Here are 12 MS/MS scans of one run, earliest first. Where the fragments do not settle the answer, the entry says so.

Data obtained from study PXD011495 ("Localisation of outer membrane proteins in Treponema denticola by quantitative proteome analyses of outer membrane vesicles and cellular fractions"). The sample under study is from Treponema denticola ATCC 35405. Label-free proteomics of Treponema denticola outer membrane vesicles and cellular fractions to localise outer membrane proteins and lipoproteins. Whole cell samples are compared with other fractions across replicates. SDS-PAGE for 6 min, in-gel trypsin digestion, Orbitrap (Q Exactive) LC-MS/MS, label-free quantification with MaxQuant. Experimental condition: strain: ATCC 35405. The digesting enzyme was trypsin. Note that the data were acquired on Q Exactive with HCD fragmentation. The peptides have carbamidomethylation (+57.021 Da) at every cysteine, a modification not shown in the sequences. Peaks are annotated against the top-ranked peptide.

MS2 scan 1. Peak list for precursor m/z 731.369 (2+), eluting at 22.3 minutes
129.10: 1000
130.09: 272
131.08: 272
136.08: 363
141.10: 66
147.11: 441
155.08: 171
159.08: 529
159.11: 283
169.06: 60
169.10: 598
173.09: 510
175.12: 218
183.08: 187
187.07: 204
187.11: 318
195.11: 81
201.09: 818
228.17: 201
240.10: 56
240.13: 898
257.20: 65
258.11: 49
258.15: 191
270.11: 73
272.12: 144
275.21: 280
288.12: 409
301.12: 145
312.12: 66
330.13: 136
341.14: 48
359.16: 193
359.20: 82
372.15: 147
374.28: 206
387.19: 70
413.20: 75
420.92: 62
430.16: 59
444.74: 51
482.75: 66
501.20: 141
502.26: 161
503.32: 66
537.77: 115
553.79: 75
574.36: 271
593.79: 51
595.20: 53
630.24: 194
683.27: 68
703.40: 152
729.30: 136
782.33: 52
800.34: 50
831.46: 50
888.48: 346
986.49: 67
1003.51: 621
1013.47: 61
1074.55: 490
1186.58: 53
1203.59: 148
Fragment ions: 147.11 [y1] | 275.21 [y2] | 374.28 [y3] | 503.32 [y4] | 574.36 [y5] | 703.40 [y6] | 831.46 [y7] | 888.48 [y8] | 444.74 [y8^2] | 1003.51 [y9] | 502.26 [y9^2] | 1074.55 [y10] | 537.77 [y10^2] | 1203.59 [y11] | 187.11 [b2] | 258.15 [b3] | 387.19 [b4] | 129.10 [y1-H2O] | 130.09 [y1-NH3] | 257.20 [y2-H2O] | 986.49 [y9-NH3] | 169.10 [b2-H2O] | 240.13 [b3-H2O] | 159.11 [a2] | 359.20 [a4] | 131.08 [SA-CO internal] | 159.08 [SA internal] | 173.09 [AE-CO internal] | 183.08 [AE-H2O internal] | 187.07 [AD internal] | 201.09 [AE internal] | 228.17 [VK internal] | 240.10 [QE-H2O internal] | 258.11 [QE internal] | 270.11 [SAE-H2O internal] | 272.12 [AEA internal] | 288.12 [SAE internal] | 301.12 [DGQ internal] | 312.12 [EAE-H2O internal] | 330.13 [EAE internal] | 359.16 [SAEA internal] | 372.15 [ADGQ internal] | 430.16 [DGQE internal]
Peptide call: VSAEADGQEAEVKK as its M+1 isotope (confidence 99%)
Matched intensity: 84%

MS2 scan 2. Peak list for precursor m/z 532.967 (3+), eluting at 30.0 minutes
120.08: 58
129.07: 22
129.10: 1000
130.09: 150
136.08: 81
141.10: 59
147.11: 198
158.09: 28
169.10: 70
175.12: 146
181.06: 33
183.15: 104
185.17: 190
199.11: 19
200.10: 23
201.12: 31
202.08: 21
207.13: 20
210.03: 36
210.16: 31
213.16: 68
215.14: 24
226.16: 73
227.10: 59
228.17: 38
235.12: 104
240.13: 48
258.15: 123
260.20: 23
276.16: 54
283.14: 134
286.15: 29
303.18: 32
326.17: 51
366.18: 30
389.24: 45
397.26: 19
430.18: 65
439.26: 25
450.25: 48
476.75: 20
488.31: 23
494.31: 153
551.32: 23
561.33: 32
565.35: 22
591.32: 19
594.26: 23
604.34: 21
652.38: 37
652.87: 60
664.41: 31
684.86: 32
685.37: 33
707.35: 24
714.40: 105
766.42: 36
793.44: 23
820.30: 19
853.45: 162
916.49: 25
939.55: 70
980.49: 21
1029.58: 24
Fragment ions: 147.11 [y1] | 276.16 [y2] | 389.24 [y3] | 488.31 [y4] | 714.40 [y6] | 939.55 [y8] | 684.86 [y12^2] | 228.17 [b2] | 129.10 [y1-H2O] | 130.09 [y1-NH3] | 258.15 [y2-H2O] | 652.87 [y12-CH4SO^2] | 210.16 [b2-H2O] | 685.37 [y12^2 13C]
Peptide call: KVPANM[+15.9949]PKPEVLEK as its M+1 isotope (confidence 99%)
Matched intensity: 44%

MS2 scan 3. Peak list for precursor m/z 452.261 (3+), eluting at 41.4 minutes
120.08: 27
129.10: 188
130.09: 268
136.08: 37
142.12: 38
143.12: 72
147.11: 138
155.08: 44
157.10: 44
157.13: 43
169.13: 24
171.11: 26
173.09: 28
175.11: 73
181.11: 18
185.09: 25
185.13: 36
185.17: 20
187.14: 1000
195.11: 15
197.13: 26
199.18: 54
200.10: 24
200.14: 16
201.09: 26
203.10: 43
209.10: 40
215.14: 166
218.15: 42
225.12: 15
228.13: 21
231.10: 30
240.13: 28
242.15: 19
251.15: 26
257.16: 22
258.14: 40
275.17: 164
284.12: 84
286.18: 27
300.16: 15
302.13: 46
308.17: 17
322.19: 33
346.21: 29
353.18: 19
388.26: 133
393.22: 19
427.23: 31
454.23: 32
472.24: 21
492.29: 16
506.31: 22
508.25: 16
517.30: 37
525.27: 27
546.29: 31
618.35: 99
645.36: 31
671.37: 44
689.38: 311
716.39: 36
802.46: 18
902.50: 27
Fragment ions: 147.11 [y1] | 275.17 [y2] | 346.21 [y3] | 546.29 [y5] | 645.36 [y6] | 716.39 [y7] | 427.23 [y8^2] | 203.10 [b2] | 129.10 [y1-H2O] | 130.09 [y1-NH3] | 257.16 [y2-H2O] | 258.14 [y2-NH3] | 185.09 [b2-H2O] | 175.11 [a2] | 242.15 [AVA internal] | 286.18 [TIA internal] | 300.16 [VAE internal] | 308.17 [HAV internal] | 322.19 [ALH internal] | 393.22 [ALHA internal]
Peptide call: TTIALHAVAEAQK as its M+2 isotope (confidence 99%)
Matched intensity: 30%

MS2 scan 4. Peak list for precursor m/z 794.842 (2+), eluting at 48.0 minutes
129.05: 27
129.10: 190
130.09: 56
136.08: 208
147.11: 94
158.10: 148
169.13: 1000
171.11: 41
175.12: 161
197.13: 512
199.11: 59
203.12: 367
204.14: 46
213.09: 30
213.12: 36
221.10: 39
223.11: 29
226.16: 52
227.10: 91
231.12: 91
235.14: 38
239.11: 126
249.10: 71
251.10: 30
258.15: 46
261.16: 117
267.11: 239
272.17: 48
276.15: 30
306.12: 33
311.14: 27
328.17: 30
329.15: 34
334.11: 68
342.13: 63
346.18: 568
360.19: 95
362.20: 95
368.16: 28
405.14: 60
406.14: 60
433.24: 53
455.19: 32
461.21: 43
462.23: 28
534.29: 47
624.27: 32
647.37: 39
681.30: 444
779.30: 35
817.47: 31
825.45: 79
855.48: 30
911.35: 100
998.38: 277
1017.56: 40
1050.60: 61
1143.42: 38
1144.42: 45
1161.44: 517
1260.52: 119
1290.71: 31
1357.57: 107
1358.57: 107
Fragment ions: 175.12 [y1] | 346.18 [y3] | 461.21 [y4] | 624.27 [y5] | 681.30 [y6] | 911.35 [y8] | 998.38 [y9] | 1161.44 [y10] | 1260.52 [y11] | 1357.57 [y12] | 231.12 [b2] | 328.17 [b3] | 329.15 [y3-NH3] | 779.30 [y7-NH3] | 1143.42 [y10-H2O] | 1144.42 [y10-NH3] | 203.12 [a2] | 169.13 [VP-CO internal] | 197.13 [VP internal] | 223.11 [YS-CO internal] | 251.10 [YS internal] | 360.19 [PVY internal] | 136.08 [imm Y] | 1358.57 [y12 13C]
Peptide call: MVPVYSDDGYDGNR as its M+1 isotope (confidence 99%)
Matched intensity: 66%

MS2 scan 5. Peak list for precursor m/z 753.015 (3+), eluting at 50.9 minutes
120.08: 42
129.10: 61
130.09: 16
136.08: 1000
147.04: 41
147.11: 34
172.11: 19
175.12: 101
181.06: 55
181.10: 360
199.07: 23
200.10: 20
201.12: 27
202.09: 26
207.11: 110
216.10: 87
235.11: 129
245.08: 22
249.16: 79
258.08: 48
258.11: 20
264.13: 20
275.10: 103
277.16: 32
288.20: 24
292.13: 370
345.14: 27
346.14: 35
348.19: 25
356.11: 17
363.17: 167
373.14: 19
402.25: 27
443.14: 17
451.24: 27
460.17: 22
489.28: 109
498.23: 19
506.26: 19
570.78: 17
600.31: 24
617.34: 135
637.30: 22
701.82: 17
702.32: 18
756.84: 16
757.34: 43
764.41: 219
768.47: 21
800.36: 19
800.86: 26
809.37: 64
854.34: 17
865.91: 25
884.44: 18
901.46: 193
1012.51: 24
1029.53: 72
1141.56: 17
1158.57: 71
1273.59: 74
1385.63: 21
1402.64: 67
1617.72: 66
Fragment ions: 175.12 [y1] | 288.20 [y2] | 402.25 [y3] | 489.28 [y4] | 617.34 [y5] | 764.41 [y6] | 901.46 [y7] | 451.24 [y7^2] | 1029.53 [y8] | 1158.57 [y9] | 1273.59 [y10] | 637.30 [y10^2] | 1402.64 [y11] | 701.82 [y11^2] | 1617.72 [y13] | 809.37 [y13^2] | 865.91 [y14^2] | 292.13 [b2] | 363.17 [b3] | 600.31 [y5-NH3] | 884.44 [y7-NH3] | 506.26 [y8-H2O^2] | 570.78 [y9-H2O^2] | 756.84 [y12-H2O^2] | 757.34 [y12-NH3^2] | 800.36 [y13-H2O^2] | 800.86 [y13-NH3^2] | 275.10 [b2-NH3] | 346.14 [b3-NH3] | 264.13 [a2] | 172.11 [QA-CO internal] | 200.10 [QA internal] | 201.12 [IS internal] | 207.11 [AY-CO internal] | 216.10 [SQ internal] | 235.11 [AY internal] | 245.08 [ED internal] | 249.16 [YI-CO internal] | 258.11 [QE internal] | 277.16 [YI internal] | 348.19 [AYI internal] | 373.14 [QED internal] | 460.17 [SQED internal] | 120.08 [imm F] | 136.08 [imm Y] | 702.32 [y11^2 13C]
Peptide call: YQAYISQEDEQHFQSNIR as its M+1 isotope (confidence 99%)
Matched intensity: 82%

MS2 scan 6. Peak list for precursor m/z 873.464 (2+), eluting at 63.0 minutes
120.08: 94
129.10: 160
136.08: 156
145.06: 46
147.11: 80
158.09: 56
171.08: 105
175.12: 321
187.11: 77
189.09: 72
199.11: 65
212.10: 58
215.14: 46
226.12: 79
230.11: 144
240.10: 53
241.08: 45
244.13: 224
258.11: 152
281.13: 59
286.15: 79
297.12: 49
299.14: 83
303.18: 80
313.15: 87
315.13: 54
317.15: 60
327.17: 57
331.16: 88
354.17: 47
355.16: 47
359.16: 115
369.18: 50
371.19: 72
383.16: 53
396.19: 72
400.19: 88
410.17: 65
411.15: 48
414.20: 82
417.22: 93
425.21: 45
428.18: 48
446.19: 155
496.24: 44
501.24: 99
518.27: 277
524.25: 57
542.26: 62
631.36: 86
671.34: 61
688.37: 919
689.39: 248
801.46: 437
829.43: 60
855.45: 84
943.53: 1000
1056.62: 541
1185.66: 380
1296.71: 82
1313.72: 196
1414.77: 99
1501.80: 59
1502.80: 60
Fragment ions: 175.12 [y1] | 303.18 [y2] | 417.22 [y3] | 518.27 [y4] | 631.36 [y5] | 688.37 [y6] | 801.46 [y7] | 943.53 [y9] | 1056.62 [y10] | 1185.66 [y11] | 1313.72 [y12] | 1414.77 [y13] | 1501.80 [y14] | 145.06 [b2] | 244.13 [b3] | 331.16 [b4] | 158.09 [y1-NH3] | 286.15 [y2-NH3] | 400.19 [y3-NH3] | 501.24 [y4-NH3] | 1296.71 [y12-NH3] | 226.12 [b3-H2O] | 313.15 [b4-H2O] | 414.20 [b5-H2O] | 542.26 [b6-H2O] | 171.08 [ST-H2O internal] | 187.11 [VS internal] | 189.09 [ST internal] | 212.10 [TQ-H2O internal] | 215.14 [IT internal] | 230.11 [TQ internal] | 240.10 [QE-H2O internal] | 258.11 [QE internal] | 299.14 [STQ-H2O internal] | 317.15 [STQ internal] | 359.16 [TQE internal] | 371.19 [QEI internal] | 446.19 [STQE internal] | 1502.80 [y14 13C]
Peptide call: SGVSTQEIAAIGITNQR as its M+1 isotope (confidence 99%)
Matched intensity: 79%

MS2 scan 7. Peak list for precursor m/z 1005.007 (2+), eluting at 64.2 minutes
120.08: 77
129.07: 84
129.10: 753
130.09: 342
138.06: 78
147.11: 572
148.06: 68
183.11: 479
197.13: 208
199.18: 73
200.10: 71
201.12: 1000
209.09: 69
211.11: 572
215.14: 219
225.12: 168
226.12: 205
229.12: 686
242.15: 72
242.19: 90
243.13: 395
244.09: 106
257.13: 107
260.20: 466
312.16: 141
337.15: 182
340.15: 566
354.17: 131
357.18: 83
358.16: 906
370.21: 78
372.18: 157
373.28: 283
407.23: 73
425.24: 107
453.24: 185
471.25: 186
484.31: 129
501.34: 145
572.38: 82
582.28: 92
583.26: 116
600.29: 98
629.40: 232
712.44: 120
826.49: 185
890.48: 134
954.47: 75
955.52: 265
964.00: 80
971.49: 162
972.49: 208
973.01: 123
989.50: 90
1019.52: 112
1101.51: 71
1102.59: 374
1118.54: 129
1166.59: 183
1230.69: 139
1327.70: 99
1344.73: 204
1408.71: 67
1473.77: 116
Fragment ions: 147.11 [y1] | 260.20 [y2] | 373.28 [y3] | 501.34 [y4] | 572.38 [y5] | 629.40 [y6] | 890.48 [y8] | 1019.52 [y9] | 1166.59 [y10] | 229.12 [b2] | 358.16 [b3] | 471.25 [b4] | 600.29 [b5] | 989.50 [b8] | 1118.54 [b9] | 129.10 [y1-H2O] | 130.09 [y1-NH3] | 242.19 [y2-H2O] | 484.31 [y4-NH3] | 712.44 [y7-CH4SO] | 955.52 [y9-CH4SO] | 1102.59 [y10-CH4SO] | 1230.69 [y11-CH4SO] | 1344.73 [y12-CH4SO] | 1473.77 [y13-CH4SO] | 211.11 [b2-H2O] | 340.15 [b3-H2O] | 453.24 [b4-H2O] | 582.28 [b5-H2O] | 971.49 [b8-H2O] | 1101.51 [b9-NH3] | 201.12 [a2] | 129.07 [GA internal] | 200.10 [AQ internal] | 242.15 [QL internal] | 244.09 [EN internal] | 257.13 [GAQ internal] | 357.18 [LEN internal] | 370.21 [GAQL internal] | 372.18 [ELE internal] | 120.08 [imm F] | 972.49 [b8-H2O 13C]
Peptide call: EVELENKFENM[+15.9949]GAQLLK as its M+1 isotope (confidence 99%)
Matched intensity: 76%

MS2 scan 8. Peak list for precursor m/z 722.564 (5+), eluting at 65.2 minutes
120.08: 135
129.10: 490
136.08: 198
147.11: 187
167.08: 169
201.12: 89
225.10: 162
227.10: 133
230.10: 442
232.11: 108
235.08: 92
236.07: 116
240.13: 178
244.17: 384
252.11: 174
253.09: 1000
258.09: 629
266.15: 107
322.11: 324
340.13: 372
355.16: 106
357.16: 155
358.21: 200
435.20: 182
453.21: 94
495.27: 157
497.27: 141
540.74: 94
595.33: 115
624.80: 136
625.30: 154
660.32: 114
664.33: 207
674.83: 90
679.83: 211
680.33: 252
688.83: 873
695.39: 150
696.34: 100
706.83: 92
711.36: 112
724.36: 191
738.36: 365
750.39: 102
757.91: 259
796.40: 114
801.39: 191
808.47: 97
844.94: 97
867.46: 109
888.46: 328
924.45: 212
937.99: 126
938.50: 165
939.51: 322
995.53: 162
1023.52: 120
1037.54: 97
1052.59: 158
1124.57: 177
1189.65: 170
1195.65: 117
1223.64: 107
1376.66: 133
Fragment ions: 147.11 [y1] | 244.17 [y2] | 358.21 [y3] | 495.27 [y4] | 695.39 [y6] | 808.47 [y7] | 939.51 [y8] | 1052.59 [y9] | 1189.65 [y10] | 595.33 [y10^2] | 757.91 [y13^2] | 844.94 [y15^2] | 888.46 [y16^2] | 937.99 [y17^2] | 711.36 [y19^3] | 253.09 [b2] | 340.13 [b3] | 453.21 [b4] | 680.33 [b7] | 624.80 [b12^2] | 660.32 [b13^2] | 1376.66 [b14] | 688.83 [b14^2] | 738.36 [b15^2] | 129.10 [y1-H2O] | 235.08 [b2-H2O] | 322.11 [b3-H2O] | 435.20 [b4-H2O] | 679.83 [b14-H2O^2] | 225.10 [a2] | 201.12 [SI internal] | 227.10 [PE internal] | 230.10 [PC-CO internal] | 252.11 [HN internal] | 258.09 [PC internal] | 357.16 [VPC internal] | 625.30 [b12^2 13C] | 938.50 [y17^2 13C]
Peptide call: DHSIGAVARPDEAGVPCVSSSPEVHIMLTVHNPK as its M+2 isotope (confidence 99%)
Matched intensity: 73%

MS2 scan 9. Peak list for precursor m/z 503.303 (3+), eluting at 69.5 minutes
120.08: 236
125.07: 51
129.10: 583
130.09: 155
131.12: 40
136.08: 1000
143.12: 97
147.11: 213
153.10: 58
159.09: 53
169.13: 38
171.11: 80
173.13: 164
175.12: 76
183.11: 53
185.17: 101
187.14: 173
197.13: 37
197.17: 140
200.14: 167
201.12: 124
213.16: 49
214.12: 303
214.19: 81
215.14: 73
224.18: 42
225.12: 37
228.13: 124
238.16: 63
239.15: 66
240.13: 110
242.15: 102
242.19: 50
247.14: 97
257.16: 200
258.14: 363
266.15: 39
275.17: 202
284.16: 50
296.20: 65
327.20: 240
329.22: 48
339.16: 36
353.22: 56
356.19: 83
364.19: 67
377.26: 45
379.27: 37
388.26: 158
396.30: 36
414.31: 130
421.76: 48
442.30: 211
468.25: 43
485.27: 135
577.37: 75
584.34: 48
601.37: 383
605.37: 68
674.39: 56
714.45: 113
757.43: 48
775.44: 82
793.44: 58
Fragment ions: 147.11 [y1] | 275.17 [y2] | 388.26 [y3] | 601.37 [y5] | 714.45 [y6] | 242.19 [b2] | 329.22 [b3] | 442.30 [b4] | 605.37 [b5] | 793.44 [b7] | 129.10 [y1-H2O] | 130.09 [y1-NH3] | 257.16 [y2-H2O] | 258.14 [y2-NH3] | 485.27 [y4-NH3] | 584.34 [y5-NH3] | 224.18 [b2-H2O] | 674.39 [b6-H2O] | 775.44 [b7-H2O] | 214.19 [a2] | 414.31 [a4] | 577.37 [a5] | 173.13 [IS-CO internal] | 183.11 [IS-H2O internal] | 185.17 [LV-CO internal] | 187.14 [TL-CO internal] | 197.13 [TL-H2O internal] | 200.14 [NL-CO internal] | 201.12 [IS internal] | 213.16 [LV internal] | 214.12 [VN internal] | 215.14 [TL internal] | 228.13 [NL internal] | 242.15 [LQ internal] | 327.20 [LVN internal] | 356.19 [NLQ internal] | 364.19 [SIY internal] | 136.08 [imm Y]
Peptide call: KISIYSTLVNLQK as its M+1 isotope (confidence 99%)
Matched intensity: 78%

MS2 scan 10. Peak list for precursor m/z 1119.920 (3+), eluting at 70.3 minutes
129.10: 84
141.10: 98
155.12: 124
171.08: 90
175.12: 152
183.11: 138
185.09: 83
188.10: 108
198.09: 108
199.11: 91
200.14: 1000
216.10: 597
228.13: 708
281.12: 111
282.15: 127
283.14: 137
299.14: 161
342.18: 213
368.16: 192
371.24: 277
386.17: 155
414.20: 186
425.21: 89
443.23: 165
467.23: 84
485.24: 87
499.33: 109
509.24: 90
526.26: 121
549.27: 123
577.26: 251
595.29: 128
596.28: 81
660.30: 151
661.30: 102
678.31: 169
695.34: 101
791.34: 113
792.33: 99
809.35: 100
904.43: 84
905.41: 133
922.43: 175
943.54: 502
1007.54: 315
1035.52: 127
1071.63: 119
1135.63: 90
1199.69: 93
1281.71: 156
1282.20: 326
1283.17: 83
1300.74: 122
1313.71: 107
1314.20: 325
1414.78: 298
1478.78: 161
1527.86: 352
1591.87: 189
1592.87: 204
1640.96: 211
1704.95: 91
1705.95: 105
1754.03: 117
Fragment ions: 175.12 [y1] | 371.24 [y3] | 499.33 [y4] | 1007.54 [y8] | 1135.63 [y9] | 1478.78 [y12] | 1591.87 [y13] | 1704.95 [y14] | 228.13 [b2] | 342.18 [b3] | 443.23 [b4] | 943.54 [y8-CH4SO] | 1071.63 [y9-CH4SO] | 1199.69 [y10-CH4SO] | 1300.74 [y11-CH4SO] | 1414.78 [y12-CH4SO] | 1527.86 [y13-CH4SO] | 1640.96 [y14-CH4SO] | 1754.03 [y15-CH4SO] | 425.21 [b4-H2O] | 526.26 [b5-H2O] | 200.14 [a2] | 414.20 [PTTN internal] | 509.24 [YTML internal] | 577.26 [PTTNY internal] | 678.31 [PTTNYT internal] | 1592.87 [y13 13C] | 1705.95 [y14 13C]
Peptide call: NINTTSVPTTNYTMLIINTQKPYM[+15.9949]TKPVR as its M+2 isotope (confidence 80%) or NINTTSVPTTN[+0.9840]YTMLIINTQKPYM[+15.9949]TKPVR as its M+1 isotope (confidence 5%)

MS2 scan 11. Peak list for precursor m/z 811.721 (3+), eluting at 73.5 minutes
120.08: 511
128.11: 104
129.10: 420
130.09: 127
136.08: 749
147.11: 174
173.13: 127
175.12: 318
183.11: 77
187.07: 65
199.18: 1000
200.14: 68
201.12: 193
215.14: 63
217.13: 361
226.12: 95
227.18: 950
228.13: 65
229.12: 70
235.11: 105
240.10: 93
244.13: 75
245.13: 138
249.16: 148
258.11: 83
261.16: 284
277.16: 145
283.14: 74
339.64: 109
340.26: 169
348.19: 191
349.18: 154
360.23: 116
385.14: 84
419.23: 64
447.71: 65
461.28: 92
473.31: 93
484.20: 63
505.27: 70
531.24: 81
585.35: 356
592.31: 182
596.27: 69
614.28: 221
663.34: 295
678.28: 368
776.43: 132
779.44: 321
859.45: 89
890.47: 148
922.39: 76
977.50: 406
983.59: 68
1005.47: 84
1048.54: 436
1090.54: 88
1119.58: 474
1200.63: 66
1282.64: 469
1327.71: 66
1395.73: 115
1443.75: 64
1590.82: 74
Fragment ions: 147.11 [y1] | 261.16 [y2] | 360.23 [y3] | 473.31 [y4] | 859.45 [y7] | 1200.63 [y11] | 531.24 [b5] | 678.28 [b6] | 339.64 [b6^2] | 922.39 [b8] | 129.10 [y1-H2O] | 130.09 [y1-NH3] | 244.13 [y2-NH3] | 592.31 [y11-NH3^2] | 614.28 [b6-CH4SO] | 1005.47 [b9-CH4SO] | 120.08 [imm F] | 136.08 [imm Y]
Peptide call: KSEEGM[+15.9949]PFFYGGNLEQELVNK as its M+1 isotope (confidence 90%)
Matched intensity: 30%

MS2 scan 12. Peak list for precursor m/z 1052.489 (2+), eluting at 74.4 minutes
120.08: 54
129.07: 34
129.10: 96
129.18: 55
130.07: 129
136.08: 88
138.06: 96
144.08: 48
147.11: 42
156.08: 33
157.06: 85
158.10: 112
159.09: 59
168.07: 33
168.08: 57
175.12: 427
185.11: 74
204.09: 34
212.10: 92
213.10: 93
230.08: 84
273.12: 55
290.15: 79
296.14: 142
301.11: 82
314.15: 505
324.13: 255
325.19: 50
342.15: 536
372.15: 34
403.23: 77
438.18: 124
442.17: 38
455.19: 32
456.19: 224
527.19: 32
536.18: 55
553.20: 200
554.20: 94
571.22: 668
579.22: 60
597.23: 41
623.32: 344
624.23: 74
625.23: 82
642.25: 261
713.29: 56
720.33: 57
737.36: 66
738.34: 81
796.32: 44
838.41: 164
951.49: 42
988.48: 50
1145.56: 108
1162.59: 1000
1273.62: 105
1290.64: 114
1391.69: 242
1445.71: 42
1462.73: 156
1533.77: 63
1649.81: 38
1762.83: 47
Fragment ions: 175.12 [y1] | 290.15 [y2] | 403.23 [y3] | 623.32 [y5] | 737.36 [y6] | 838.41 [y7] | 951.49 [y8] | 1162.59 [y10] | 1290.64 [y11] | 1391.69 [y12] | 1462.73 [y13] | 1533.77 [y14] | 1762.83 [y16] | 342.15 [b2] | 456.19 [b3] | 571.22 [b4] | 642.25 [b5] | 713.29 [b6] | 273.12 [y2-NH3] | 720.33 [y6-NH3] | 1145.56 [y10-NH3] | 1273.62 [y11-NH3] | 1445.71 [y13-NH3] | 324.13 [b2-H2O] | 438.18 [b3-H2O] | 553.20 [b4-H2O] | 625.23 [b5-NH3] | 796.32 [b7-H2O] | 314.15 [a2] | 212.10 [PN internal] | 230.08 [ND internal] | 301.11 [NDA internal] | 325.19 [PNI internal] | 372.15 [NDAA internal] | 136.08 [imm Y] | 159.09 [imm W]
Peptide call: [+26.0157]-EWNDAATQPNITNGYIDR (confidence 75%)